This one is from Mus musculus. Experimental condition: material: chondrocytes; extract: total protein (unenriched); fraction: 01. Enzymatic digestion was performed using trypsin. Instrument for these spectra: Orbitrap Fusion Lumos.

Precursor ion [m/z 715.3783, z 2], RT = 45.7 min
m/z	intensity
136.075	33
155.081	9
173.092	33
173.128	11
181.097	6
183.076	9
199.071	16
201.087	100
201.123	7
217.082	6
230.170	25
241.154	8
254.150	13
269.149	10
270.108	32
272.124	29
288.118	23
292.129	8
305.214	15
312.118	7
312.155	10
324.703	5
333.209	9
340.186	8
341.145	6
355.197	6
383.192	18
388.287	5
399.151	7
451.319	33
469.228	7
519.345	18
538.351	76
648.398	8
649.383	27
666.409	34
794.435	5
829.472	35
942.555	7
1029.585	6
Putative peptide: AEAESLYQSK[+304.2071] (very strong, 99%)
Modifications: a TMTpro tag on K10
Calculated mass: 1428.7421 Da
Cleavages seen: 8 of 9
Source protein: Keratin, type II cytoskeletal 1 (KRT1, P04264)
Protein positions: 367-376
Organism: Homo sapiens
Observed mass: 1428.742 Da
Matched peaks: 451.319 is y1+; 538.351 is y2+; 666.409 is y3+; 829.472 is y4+; 942.555 is y5+; 1029.585 is y6+; 201.087 is b2+; 272.124 is b3+; 648.398 is y3-H2O+; 649.383 is y3-NH3+; 183.076 is b2-H2O+; 173.092 is a2+; 173.128 is internal-SL-CO; 199.071 is internal-ES-H2O; 201.123 is internal-SL; 217.082 is internal-ES; 270.108 is internal-AES-H2O; 288.118 is internal-AES; 292.129 is internal-YQ; 136.075 is Imm-Y; 305.214 is cleaved tag